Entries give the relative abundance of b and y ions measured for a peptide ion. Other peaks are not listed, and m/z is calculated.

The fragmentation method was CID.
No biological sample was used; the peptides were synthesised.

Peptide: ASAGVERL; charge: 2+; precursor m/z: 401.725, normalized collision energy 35
pic 132.102 / 7 y1+, pic 159.076 / 32 b2+, pic 230.114 / 5 b3+, pic 287.135 / 12 b4+
pic 288.203 / 15 y2+, pic 322.690 / 83 y6++, pic 336.177 / 20 b7++, pic 366.206 / 22 y7++
pic 386.203 / 54 b5+, pic 417.246 / 90 y3+, pic 515.246 / 5 b6+, pic 516.314 / 29 y4+
pic 573.336 / 88 y5+, pic 644.373 / 100 y6+, pic 671.347 / 15 b7+, pic 731.405 / 5 y7+

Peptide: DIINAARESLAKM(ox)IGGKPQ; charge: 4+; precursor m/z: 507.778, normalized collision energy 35
pic 229.118 / 5 b2+, pic 342.202 / 1 b3+, pic 473.263 / 5 y9++, pic 477.254 / 2 b13+++
pic 486.267 / 5 y5+, pic 524.956 / 3 y15+++, pic 529.805 / 3 y10++, pic 533.956 / 3 b15+++
pic 542.293 / 2 b10++, pic 562.970 / 23 y16+++, pic 595.661 / 3 b17+++, pic 599.351 / 2 y6+
pic 600.665 / 100 y17+++, pic 637.842 / 2 y12++, pic 641.859 / 3 b12++, pic 715.377 / 1 b13++
pic 715.893 / 1 y13++

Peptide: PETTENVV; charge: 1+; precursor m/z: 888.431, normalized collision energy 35
pic 328.150 / 4 b3+, pic 429.198 / 5 b4+, pic 558.241 / 11 b5+, pic 561.288 / 2 y5+
pic 662.336 / 2 y6+, pic 672.284 / 12 b6+, pic 771.352 / 100 b7+

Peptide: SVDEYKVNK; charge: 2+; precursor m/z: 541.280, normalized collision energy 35
pic 187.108 / 20 b2+, pic 244.663 / 3 y4++, pic 261.156 / 8 y2+, pic 302.135 / 15 b3+
pic 326.195 / 2 y5++, pic 360.224 / 11 y3+, pic 361.671 / 1 b6++, pic 390.716 / 5 y6++
pic 411.206 / 3 b7++, pic 431.177 / 7 b4+, pic 448.230 / 80 y7++, pic 468.227 / 3 b8++
pic 488.319 / 18 y4+, pic 497.764 / 11 y8++, pic 594.241 / 5 b5+, pic 651.382 / 31 y5+
pic 722.336 / 5 b6+, pic 780.425 / 23 y6+, pic 821.404 / 15 b7+, pic 895.452 / 100 y7+
pic 935.447 / 18 b8+